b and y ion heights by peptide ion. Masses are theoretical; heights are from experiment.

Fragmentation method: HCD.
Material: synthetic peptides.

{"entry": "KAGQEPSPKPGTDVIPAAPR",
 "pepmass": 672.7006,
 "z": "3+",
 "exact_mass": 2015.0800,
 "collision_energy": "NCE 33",
 "mz_values": [172.1080, 175.1190, 200.1394, 256.1530, 257.1608, 272.1717, 343.2088, 385.2194, 398.2034, 414.2459, 510.7773, 511.2987, 514.2620, 539.2880, 547.3036, 624.3828, 647.3253, 659.8775, 696.8595, 698.3468, 703.3936, 723.4512, 751.9199, 753.4016, 795.3995, 816.4412, 838.4781, 880.4705, 908.9813, 923.4945, 939.5258, 944.4998, 996.5472, 1077.5687, 1093.6000, 1221.6949, 1318.7478],
 "intensity_values": [1, 12, 6, 12, 4, 8, 4, 4, 1, 6, 3, 100, 21, 2, 17, 19, 9, 6, 5, 18, 2, 17, 11, 3, 2, 2, 8, 1, 7, 12, 5, 6, 9, 1, 29, 1, 1],
 "assignment": ["y3^2", "y1", "b2", "y5^2", "b3", "y2", "y3", "b4", "b8^2", "y4", "b10^2", "y5", "b5", "b11^2", "y11^2", "y6", "b13^2", "y13^2", "b14^2", "b7", "y14^2", "y7", "y15^2", "b15^2", "b8", "y16^2", "y8", "y17^2", "y18^2", "b9", "y9", "y19^2", "y10", "b11", "y11", "y12", "y13"]}

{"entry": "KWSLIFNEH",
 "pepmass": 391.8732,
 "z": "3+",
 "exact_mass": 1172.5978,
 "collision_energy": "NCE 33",
 "mz_values": [156.0768, 273.6190, 285.1194, 315.1815, 399.1623, 402.2136, 515.2977, 546.2307, 628.3817, 659.3148],
 "intensity_values": [100, 3, 11, 6, 14, 6, 20, 21, 2, 1],
 "assignment": ["y1", "y4^2", "y2", "b2", "y3", "b3", "b4", "y4", "b5", "y5"]}

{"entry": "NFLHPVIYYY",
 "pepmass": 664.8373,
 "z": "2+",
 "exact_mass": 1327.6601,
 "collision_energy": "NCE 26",
 "mz_values": [182.0812, 262.1186, 345.1445, 354.6950, 375.2027, 411.2371, 492.7687, 508.2078, 512.2616, 574.3004, 609.3143, 621.2919, 708.3828, 817.4131, 821.4669, 954.4720, 984.5302, 1067.5560, 1147.5935],
 "intensity_values": [46, 2, 54, 1, 2, 3, 10, 6, 21, 6, 1, 1, 10, 2, 47, 1, 100, 3, 40],
 "assignment": ["y1", "b2", "y2", "b6^2", "b3", "b7^2", "b8^2", "y3", "b4", "b9^2", "b5", "y4", "b6", "y6", "b7", "y7", "b8", "y8", "b9"]}

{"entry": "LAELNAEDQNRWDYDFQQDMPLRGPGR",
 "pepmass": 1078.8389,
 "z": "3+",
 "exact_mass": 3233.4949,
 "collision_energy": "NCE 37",
 "mz_values": [165.1002, 175.1190, 185.1284, 271.6615, 314.1711, 329.1932, 376.7299, 386.2146, 427.2551, 442.2502, 499.7636, 627.8222, 701.3564, 752.4526, 758.8699, 840.4016, 883.4930, 990.9398, 990.9547, 1126.5786, 1254.6372, 1555.7135, 1833.8038],
 "intensity_values": [2, 15, 48, 2, 34, 5, 12, 28, 3, 100, 3, 2, 46, 5, 2, 20, 7, 4, 4, 2, 2, 7, 5],
 "assignment": ["y3^2", "y1", "b2", "y5^2", "b3", "y3", "y7^2", "y4", "b4", "y8^2", "y9^2", "y11^2", "y12^2", "y7", "y13^2", "y14^2", "y8", "b16^2", "y16^2", "y10", "y11", "b13", "b15"]}

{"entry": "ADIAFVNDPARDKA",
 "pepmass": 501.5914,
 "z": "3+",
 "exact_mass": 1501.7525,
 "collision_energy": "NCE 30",
 "mz_values": [187.0713, 218.1499, 300.1554, 329.1876, 333.1768, 371.1925, 386.7010, 443.7225, 493.2567, 518.2609, 560.3151, 566.7909, 602.3094, 657.3679, 658.8515, 716.3650, 772.3948, 886.4377, 985.5061, 1132.5746],
 "intensity_values": [25, 6, 39, 18, 2, 10, 2, 24, 50, 3, 3, 92, 100, 81, 21, 11, 13, 42, 12, 3],
 "assignment": ["b2", "y2", "b3", "y6^2", "y3", "b4", "y7^2", "y8^2", "y9^2", "b5", "y5", "y10^2", "y11^2", "y6", "y12^2", "y13^2", "y7", "y8", "y9", "y10"]}